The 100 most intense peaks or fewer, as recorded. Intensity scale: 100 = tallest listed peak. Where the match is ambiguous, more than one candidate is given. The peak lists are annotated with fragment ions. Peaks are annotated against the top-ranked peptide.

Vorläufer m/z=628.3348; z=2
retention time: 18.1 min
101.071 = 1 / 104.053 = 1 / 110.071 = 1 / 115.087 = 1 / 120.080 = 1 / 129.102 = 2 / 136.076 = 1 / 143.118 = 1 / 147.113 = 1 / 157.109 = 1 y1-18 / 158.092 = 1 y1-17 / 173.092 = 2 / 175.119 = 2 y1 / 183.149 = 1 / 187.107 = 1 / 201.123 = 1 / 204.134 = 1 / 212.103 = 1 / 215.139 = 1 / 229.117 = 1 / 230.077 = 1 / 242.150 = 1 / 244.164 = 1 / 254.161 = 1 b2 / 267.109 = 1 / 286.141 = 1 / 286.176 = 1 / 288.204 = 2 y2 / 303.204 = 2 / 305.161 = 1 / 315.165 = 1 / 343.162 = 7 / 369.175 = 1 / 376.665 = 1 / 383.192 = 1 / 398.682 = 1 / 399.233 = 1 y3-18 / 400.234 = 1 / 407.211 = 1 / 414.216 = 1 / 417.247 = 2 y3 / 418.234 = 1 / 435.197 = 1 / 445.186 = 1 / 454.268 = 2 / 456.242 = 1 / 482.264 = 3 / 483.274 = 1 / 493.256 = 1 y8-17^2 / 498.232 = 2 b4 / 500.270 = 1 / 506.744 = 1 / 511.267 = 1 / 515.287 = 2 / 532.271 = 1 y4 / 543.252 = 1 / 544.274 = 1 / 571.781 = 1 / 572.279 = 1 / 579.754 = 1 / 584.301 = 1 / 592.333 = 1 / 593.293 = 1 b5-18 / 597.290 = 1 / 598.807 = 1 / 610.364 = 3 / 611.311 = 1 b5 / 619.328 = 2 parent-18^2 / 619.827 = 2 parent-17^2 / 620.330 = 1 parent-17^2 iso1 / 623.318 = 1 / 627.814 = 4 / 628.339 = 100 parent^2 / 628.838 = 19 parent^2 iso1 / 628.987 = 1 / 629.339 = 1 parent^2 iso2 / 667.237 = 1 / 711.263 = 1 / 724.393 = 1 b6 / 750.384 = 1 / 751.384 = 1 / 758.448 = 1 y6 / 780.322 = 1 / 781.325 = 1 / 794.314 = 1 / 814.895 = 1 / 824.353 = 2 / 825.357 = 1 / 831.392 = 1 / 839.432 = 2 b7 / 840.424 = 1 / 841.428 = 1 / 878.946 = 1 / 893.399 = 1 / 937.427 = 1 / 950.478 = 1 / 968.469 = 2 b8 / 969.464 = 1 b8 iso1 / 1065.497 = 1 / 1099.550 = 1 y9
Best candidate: RPEDILN[Deamidated]EIR
Est. probability: 0.99
Other candidates: -
PTMs: deamidation on N7 | Calculated mass: 1254.6568 Da | Bonds covered: 8 of 9 | Order not shown by the fragments: E3-D4

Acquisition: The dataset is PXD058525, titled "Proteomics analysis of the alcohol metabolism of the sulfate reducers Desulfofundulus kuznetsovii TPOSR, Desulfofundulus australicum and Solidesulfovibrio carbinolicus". Recorded for this sample: organism: Desulfofundulus kuznetsovii; strain: TPOSR; material: cells; genotype: wild type; treatment: electron donor: lactate (control); dose: 20 mM; time: mid-exponential phase; setting: 55 °C. Digested with trypsin. Instrument: Orbitrap Exploris 480; fragmentation: HCD.